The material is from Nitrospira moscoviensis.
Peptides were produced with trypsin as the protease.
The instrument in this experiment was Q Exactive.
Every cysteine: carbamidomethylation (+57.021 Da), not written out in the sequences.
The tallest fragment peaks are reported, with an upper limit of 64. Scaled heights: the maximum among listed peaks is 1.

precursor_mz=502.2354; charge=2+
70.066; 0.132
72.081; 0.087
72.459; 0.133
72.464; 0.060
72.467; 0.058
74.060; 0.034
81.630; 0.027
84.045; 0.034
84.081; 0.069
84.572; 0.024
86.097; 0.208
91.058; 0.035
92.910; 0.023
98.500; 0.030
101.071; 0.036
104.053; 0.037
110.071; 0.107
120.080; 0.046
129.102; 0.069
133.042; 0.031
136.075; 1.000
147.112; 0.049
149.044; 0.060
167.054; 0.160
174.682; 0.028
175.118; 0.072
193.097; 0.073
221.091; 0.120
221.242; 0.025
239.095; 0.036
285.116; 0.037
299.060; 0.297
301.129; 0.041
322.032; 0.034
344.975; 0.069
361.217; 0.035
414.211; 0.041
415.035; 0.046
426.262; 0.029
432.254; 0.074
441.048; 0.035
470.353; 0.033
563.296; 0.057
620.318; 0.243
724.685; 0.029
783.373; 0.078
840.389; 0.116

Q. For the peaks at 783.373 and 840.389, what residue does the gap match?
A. The gap comes to 57.016. The residue that fits is glycine (G), residue mass 57.021.

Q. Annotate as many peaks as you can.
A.
* 72.081 = imm V
* 104.053 = imm M
* 136.075 = imm Y
* 175.118 = y1
* 193.097 = a2
* 221.091 = b2
* 361.217 = y3
* 432.254 = y4
* 563.296 = y5
* 620.318 = y6
* 783.373 = y7
* 840.389 = y8

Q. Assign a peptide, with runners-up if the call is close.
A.
1. YGYGMASVR, 0.99

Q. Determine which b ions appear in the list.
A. b2.